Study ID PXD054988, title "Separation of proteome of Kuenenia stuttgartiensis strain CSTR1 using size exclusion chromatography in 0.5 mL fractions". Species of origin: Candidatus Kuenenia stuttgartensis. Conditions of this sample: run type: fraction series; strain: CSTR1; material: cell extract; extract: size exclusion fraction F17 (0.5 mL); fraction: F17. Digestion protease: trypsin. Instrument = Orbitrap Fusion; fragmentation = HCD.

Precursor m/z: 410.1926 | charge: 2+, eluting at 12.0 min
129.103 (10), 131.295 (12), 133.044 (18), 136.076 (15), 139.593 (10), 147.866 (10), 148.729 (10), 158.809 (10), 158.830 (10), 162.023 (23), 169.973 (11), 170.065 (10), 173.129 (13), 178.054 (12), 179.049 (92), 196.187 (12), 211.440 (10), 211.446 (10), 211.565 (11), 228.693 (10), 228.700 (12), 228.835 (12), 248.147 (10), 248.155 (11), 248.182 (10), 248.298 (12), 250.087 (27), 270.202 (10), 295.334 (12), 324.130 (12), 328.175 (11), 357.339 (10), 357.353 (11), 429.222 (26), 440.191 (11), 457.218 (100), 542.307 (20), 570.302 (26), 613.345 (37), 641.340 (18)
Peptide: RGNEIAC[Carbamidomethyl] [95%]
Modifications: carbamidomethylation on C7
Calculated mass: 818.3705 Da
Matched intensity: 54%
Bonds covered: 4 of 6
Protein match: Glutamate-1-semialdehyde 2,1-aminomutase (hemL, Q1Q3G1)
Protein positions: 223-229
Order not fixed by the main ion series: R1-N3
Annotation: 133.044 imm. C(cam); 179.049 y1; 250.087 y2; 328.175 b3; 429.222 a4; 440.191 b4-NH3; 457.218 b4; 542.307 a5; 570.302 b5; 613.345 a6; 641.340 b6